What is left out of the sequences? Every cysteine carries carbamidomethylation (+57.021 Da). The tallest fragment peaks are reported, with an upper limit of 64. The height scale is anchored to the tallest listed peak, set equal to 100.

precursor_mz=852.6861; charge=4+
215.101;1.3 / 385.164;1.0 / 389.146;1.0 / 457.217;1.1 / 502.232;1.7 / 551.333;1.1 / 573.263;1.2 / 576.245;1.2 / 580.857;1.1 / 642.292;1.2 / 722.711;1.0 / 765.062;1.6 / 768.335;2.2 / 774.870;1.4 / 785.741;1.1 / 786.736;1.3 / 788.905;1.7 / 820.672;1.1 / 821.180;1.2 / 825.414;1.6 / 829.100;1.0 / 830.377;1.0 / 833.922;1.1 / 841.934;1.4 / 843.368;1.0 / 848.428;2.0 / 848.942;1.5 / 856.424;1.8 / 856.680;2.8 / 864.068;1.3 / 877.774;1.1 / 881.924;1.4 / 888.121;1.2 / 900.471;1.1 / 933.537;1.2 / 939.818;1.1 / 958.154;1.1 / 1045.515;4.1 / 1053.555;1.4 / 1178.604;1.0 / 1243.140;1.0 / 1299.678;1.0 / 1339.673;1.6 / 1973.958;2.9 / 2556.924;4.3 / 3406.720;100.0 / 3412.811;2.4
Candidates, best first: {"GAEMIAHTIKPNVAIVTDVCHDTTTPMIDKK picked at isotope +1": "tentative, 40%", "something unlisted": "tentative, 60%"}
Marked peaks:
389.146: b4
502.232: b5
573.263: b6
785.741: y21(3+)
825.414: b23(3+)
1973.958: y17
3406.720: precursor

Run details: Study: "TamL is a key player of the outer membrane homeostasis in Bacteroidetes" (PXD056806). The sample was obtained from Flavobacterium johnsoniae. Experimental condition: medium: CYE medium. Digestion enzyme: trypsin. The peptides were measured on timsTOF Pro.